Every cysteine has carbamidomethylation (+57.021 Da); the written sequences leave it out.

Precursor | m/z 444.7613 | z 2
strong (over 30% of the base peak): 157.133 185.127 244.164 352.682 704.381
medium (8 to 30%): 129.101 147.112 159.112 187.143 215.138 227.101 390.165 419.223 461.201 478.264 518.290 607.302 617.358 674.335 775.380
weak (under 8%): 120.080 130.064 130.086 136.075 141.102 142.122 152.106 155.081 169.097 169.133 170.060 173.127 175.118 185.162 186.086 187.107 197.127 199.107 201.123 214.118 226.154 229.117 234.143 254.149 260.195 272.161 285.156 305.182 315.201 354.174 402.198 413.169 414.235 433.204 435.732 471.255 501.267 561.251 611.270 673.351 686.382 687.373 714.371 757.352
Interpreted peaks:
147.112	y1
234.143	y2
305.182	y3
419.223	y4
518.290	y5
617.358	y6
185.127	b2
272.161	b3
129.101	y1-18
130.086	y1-17
402.198	y4-17
501.267	y5-17
686.382	y7-18
254.149	b3-18
157.133	a2
244.164	a3
159.112	int. SV-28
169.097	int. SV-18
173.127	int. LS-28
186.086	int. NA
187.107	int. SV
201.123	int. LS
214.118	int. VN
285.156	int. VNA
Best candidate: ALSVVNASK [confident, 99%]
PTMs: none | Elemental formula: C38H69N11O13 | Monoisotopic mass: 887.5076 Da | Error: +0.5 ppm | Backbone bonds with an ion: 7 of 8 | Protein's organism: Caenorhabditis elegans

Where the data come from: Organism of origin: Caenorhabditis elegans. Digestion of the proteins employed trypsin. Setup: Orbitrap Exploris 480, HCD.